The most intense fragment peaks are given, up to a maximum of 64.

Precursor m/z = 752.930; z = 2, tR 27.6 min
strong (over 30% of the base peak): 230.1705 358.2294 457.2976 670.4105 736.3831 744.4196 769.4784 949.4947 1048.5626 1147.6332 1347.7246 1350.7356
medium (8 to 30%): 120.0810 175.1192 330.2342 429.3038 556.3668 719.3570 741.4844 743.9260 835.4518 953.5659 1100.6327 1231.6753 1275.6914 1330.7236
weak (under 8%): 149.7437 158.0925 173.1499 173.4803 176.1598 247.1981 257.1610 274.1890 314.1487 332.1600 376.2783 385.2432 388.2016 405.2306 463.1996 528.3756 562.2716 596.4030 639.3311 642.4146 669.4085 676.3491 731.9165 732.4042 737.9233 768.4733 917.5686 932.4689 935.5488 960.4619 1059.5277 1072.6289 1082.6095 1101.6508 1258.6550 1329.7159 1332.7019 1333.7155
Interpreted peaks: y1 +R (175.1192), y2 +V (274.1890), y3 +M (405.2306), y5 +SF (639.3311), y6 +P (736.3831), y7 +V (835.4518), y8 +N (949.4947), y9 +V (1048.5626), y10 +V (1147.6332), b1 +[TMT6plex]-Q (358.2294), b2 +V (457.2976), b3 +V (556.3668), b4 +N (670.4105), b5 +V (769.4784), b7 +PS (953.5659), b8 +F (1100.6327), b9 +M (1231.6753), y1-NH3 (158.0925), y2-NH3 (257.1610), y3-NH3 (388.2016), y6-NH3 (719.3570), y8-NH3 (932.4689), b7-H2O (935.5488), a1 (330.2342), a2 (429.3038), a3 (528.3756), a4 (642.4146), a5 (741.4844), precursor-H2O²⁺ (743.9260), precursor-NH3²⁺ (744.4196), internal PSF-H2O (314.1487), internal PSF (332.1600), internal PSFM (463.1996), internal PSFMV (562.2716), immonium F (120.0810), whole tag (230.1705)
What it could be:
* [TMT6plex]-QVVNVPSFMVR - secure
PTMs: a TMT 6/10/11-plex tag on the N-terminus
Elemental formula: C65[13C]4H114N17[15N]O17S
Calculated mass: 1503.8435 Da
Share of listed intensity explained: 74%
Backbone bonds with an ion: 10 of 10
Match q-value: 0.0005
Stretches of unproven order: none

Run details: Species of origin: Chlamydomonas reinhardtii. Conditions of this sample: material: extracellular vesicles from culture medium. The proteins underwent trypsin digestion. Run on Orbitrap Fusion, fragmented with HCD.